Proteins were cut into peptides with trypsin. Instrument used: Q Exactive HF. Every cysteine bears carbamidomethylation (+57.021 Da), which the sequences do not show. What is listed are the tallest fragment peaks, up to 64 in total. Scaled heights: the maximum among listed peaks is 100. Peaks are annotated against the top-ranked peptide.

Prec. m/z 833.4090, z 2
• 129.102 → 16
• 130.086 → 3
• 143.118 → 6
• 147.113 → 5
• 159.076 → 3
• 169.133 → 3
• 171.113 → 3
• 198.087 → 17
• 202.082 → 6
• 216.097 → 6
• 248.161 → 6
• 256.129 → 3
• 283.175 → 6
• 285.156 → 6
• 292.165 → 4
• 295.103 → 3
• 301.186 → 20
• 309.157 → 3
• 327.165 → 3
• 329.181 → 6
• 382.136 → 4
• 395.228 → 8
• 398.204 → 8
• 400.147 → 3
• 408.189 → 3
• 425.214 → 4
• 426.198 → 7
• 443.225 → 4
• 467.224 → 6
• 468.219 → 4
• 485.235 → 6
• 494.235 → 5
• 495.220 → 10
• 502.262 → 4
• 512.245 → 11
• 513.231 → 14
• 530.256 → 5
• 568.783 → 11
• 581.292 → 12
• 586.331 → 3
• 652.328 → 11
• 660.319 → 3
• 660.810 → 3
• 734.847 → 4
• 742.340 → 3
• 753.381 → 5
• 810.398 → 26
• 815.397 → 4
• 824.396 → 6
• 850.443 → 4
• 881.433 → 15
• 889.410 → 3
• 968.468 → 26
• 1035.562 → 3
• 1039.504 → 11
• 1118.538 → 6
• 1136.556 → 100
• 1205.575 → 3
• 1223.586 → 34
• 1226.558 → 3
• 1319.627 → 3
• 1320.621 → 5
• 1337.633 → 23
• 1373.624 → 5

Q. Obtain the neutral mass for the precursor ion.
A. 1664.803 Da, which is the difference m/z − 1.00728 multiplied by 2.

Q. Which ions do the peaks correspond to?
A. 147.11 is y1 +K; 248.16 is y2 +T; 395.23 is y3 +F; 581.29 is y5 +GE; 652.33 is y6 +A; 753.38 is y7 +T; 810.40 is y8 +G; 881.43 is y9 +A; 968.47 is y10 +S; 1039.50 is y11 +A; 1136.56 is y12 +P; 568.78 is y12 2+; 1223.59 is y13 +S; 1337.63 is y14 +N; 159.08 is b2 +GT; 216.10 is b3 +G; 329.18 is b4 +L; 443.23 is b5 +N; 530.26 is b6 +S; 129.10 is y1-H2O; 130.09 is y1-NH3; 1118.54 is y12-H2O; 1205.58 is y13-H2O; 1319.63 is y14-H2O; 660.32 is y14-H2O 2+; 660.81 is y14-NH3 2+; 198.09 is b3-H2O; 425.21 is b5-H2O; 426.20 is b5-NH3; 512.25 is b6-H2O; 513.23 is b6-NH3; 301.19 is a4; 502.26 is a6; 824.40 is parent-H2O 2+; 143.12 is internal-GL-CO; 171.11 is internal-GL; 202.08 is internal-NS; 256.13 is internal-SPA; 285.16 is internal-GLN; 327.17 is internal-PASA; 485.24 is internal-PASAGT

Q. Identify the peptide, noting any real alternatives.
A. GTGLNSPASAGTAGEFTK
Confidence: 99%

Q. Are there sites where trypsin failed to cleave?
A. Count: 0.

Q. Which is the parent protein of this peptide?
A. Chitinase (A0A7M7QHC3), residues 1239 to 1256.

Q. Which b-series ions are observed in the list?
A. b2, b3, b4, b5 and b6.